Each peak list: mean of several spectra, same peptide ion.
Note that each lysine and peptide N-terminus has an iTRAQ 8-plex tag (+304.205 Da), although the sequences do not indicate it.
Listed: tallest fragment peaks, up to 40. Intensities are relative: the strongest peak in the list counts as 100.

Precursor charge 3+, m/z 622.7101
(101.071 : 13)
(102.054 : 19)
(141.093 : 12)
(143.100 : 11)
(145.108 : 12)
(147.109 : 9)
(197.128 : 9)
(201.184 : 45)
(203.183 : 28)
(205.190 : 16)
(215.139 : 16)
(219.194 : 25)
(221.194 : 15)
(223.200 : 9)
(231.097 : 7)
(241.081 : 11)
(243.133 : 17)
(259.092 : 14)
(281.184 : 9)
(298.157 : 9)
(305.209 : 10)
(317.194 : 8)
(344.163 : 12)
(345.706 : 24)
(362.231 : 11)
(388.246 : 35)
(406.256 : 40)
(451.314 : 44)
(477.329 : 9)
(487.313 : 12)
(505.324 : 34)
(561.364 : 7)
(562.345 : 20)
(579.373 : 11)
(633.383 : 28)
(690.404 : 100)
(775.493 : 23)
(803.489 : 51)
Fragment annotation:
451.31: y1 +K
579.37: y2 +Q
406.26: b1 +T
505.32: b2 +V
633.38: b3 +Q
690.40: b4 +G
803.49: b5 +L
561.36: y2-H2O
562.35: y2-NH3
487.31: b2-H2O
477.33: a2
775.49: a5
215.14: int(IE-CO)
231.10: int(EE-CO)
241.08: int(EE-H2O)
243.13: int(IE)
259.09: int(EE)
101.07: immonium Q
102.05: immonium E
305.21: intact tag
Best candidate: TVQGLIEELQK (confidence 99%)
Molecular formula: C69[13C]14H144N20[15N]2O25
Matched intensity: 62%
Bonds covered: 7 of 10
Protein: Chaperonin 60 subunit alpha 1, chloroplastic (CPN60A1, P21238)
Residues: 167-177

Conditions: Sampled organism(s): Arabidopsis thaliana. Fragmentation: HCD.